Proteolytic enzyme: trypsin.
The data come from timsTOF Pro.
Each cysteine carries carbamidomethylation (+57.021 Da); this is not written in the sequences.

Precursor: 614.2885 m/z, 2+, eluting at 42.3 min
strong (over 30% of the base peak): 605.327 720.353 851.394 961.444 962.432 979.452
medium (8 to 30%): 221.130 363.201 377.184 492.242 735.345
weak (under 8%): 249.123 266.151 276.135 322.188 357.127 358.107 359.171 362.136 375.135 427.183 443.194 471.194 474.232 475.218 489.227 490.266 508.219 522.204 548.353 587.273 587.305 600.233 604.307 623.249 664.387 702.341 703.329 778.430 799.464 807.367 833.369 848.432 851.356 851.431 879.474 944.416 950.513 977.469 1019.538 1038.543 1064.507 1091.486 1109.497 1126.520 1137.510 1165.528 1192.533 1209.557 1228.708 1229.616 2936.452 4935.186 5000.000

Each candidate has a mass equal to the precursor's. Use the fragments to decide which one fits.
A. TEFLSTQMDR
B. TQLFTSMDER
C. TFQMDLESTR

The answer is C. Matched ions (b and y): 1 for A, 3 for B and 11 for C.

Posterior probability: 99%
Assigned peaks:
  221.130 a2
  249.123 b2
  276.135 FQ internal
  359.171 b3-H2O
  363.201 y3
  375.135 QMD internal
  377.184 b3
  474.232 y4-H2O
  475.218 y4-NH3
  492.242 y4
  508.219 b4
  522.204 FQMD internal
  605.327 y5
  623.249 b5
  702.341 y6-H2O
  703.329 y6-NH3
  720.353 y6
  851.394 y7
  961.444 y8-H2O
  962.432 y8-NH3
  979.452 y8
  1109.497 y9-NH3
  1126.520 y9